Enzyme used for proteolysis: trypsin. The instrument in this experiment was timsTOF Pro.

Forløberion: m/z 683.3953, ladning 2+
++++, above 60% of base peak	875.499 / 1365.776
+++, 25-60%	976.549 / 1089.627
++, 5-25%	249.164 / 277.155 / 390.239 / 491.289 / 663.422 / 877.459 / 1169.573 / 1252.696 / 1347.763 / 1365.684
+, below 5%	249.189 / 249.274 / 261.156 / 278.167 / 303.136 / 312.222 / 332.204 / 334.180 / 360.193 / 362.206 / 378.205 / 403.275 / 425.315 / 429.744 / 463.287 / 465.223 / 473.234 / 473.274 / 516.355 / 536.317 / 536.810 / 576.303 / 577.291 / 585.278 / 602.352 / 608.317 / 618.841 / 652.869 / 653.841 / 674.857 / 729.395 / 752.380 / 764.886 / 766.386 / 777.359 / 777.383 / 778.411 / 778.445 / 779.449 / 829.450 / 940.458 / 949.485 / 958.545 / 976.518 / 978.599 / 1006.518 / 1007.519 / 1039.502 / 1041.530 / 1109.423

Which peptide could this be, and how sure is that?
IYLTPDFLAGKK
Confidence: 99%

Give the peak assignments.
  249.164 a2+
  277.155 b2+
  360.193 int(YLT-H2O)
  378.205 int(YLT)
  390.239 b3+
  429.744 y8-NH3++
  473.274 b4-H2O+
  491.289 b4+
  516.355 y5+
  536.317 y10-H2O++
  536.810 y10-NH3++
  663.422 y6+
  778.445 y7+
  875.499 y8+
  958.545 y9-H2O+
  976.549 y9+
  1089.627 y10+
  1252.696 y11+
  1365.776 precursor+